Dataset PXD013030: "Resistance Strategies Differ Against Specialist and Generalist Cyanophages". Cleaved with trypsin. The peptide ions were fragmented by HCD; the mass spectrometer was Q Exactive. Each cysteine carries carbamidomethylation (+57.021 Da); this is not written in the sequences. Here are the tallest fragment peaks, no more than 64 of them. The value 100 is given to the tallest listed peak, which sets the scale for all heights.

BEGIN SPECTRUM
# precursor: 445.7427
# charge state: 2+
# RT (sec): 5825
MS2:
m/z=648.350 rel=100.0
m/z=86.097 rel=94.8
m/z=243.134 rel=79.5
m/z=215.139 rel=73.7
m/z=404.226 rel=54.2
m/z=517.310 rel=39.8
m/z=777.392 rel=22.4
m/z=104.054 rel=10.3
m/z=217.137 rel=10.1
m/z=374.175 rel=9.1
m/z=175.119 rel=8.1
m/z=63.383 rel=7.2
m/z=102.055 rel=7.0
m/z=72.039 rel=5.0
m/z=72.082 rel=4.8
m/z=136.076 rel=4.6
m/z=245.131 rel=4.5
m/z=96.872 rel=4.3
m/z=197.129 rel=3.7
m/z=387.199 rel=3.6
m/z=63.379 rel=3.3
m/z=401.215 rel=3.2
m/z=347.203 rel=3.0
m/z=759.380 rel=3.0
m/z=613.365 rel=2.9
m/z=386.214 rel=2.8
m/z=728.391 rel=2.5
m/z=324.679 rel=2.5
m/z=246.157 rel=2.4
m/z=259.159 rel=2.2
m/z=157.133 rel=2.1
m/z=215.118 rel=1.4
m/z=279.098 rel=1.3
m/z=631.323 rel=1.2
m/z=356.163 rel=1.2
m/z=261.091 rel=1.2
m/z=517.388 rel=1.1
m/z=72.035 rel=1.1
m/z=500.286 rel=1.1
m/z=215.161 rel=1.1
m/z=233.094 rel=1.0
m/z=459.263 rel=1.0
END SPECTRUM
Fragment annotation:
y6 648.350
Imm-L/I 86.097
b2 243.134
a2 215.139
y4 404.226
y5 517.310
y7 777.392
Imm-M 104.054
int(ML-CO) 217.137
b3 374.175
y1 175.119
Imm-E 102.055
int(ML) 245.131
y4-NH3 387.199
y3 347.203
y7-H2O 759.380
y4-H2O 386.214
y6^2 324.679
y2 246.157
y5^2 259.159
y6-NH3 631.323
b3-H2O 356.163
int(EM) 261.091
y5-NH3 500.286
int(EM-CO) 233.094
Matches:
- LEMLGTAR, 99%
Modified residues: none
Precursor mass error: +1.9 ppm
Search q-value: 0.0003